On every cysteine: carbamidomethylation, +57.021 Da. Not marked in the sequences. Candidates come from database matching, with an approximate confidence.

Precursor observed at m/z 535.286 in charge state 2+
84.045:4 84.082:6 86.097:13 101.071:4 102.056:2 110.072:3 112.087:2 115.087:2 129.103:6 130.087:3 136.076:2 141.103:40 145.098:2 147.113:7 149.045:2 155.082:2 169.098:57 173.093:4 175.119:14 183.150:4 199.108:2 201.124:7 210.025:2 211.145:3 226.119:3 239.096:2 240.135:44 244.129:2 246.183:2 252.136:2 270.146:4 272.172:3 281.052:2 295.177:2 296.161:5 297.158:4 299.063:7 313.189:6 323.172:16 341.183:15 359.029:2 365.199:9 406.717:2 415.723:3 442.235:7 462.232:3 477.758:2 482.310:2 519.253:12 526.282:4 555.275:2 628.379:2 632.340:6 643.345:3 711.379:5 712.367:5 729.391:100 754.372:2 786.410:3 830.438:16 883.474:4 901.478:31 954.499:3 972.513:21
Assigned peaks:
84.045: immonium E-H2O
86.097: immonium L/I
102.056: immonium E
112.087: immonium R-NH3
141.103: a2
145.098: internal AT-CO
155.082: internal AT-H2O
169.098: b2
173.093: internal AT
175.119: y1
183.150: internal PL-CO
199.108: internal TP
211.145: internal PL
226.119: internal AAT-H2O
240.135: b3
244.129: internal AAT
252.136: internal ATP-H2O
270.146: internal ATP
313.189: a4
323.172: b4-H2O
341.183: b4
365.199: y7²⁺
406.717: y8-H2O²⁺
415.723: y8²⁺
442.235: y9-H2O²⁺
462.232: y4
477.758: y10-H2O²⁺
519.253: y5
526.282: prec-H2O²⁺
555.275: internal PLGSAE
632.340: y6
711.379: y7-H2O
712.367: y7-NH3
729.391: y7
830.438: y8
883.474: y9-H2O
901.478: y9
954.499: y10-H2O
972.513: y10
Ranked matches:
  PAATPLGSAER, 99%
Modified residues: none; Chemical formula: C45H76N14O16; Calculated mass: 1068.5564 Da; Intensity explained: 85%; Backbone bonds with an ion: 8 of 10; Taxon: Gibberella zeae; Precursor neutral mass: 1068.557 Da

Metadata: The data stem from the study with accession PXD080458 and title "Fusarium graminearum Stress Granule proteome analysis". Organism: Fusarium graminearum. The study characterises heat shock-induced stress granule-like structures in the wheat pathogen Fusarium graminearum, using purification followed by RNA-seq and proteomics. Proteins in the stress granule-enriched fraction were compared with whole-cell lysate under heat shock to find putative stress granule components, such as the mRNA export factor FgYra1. Experimental condition: extract: stress granule-enriched fraction. The digestion used trypsin. These spectra were measured on Q Exactive.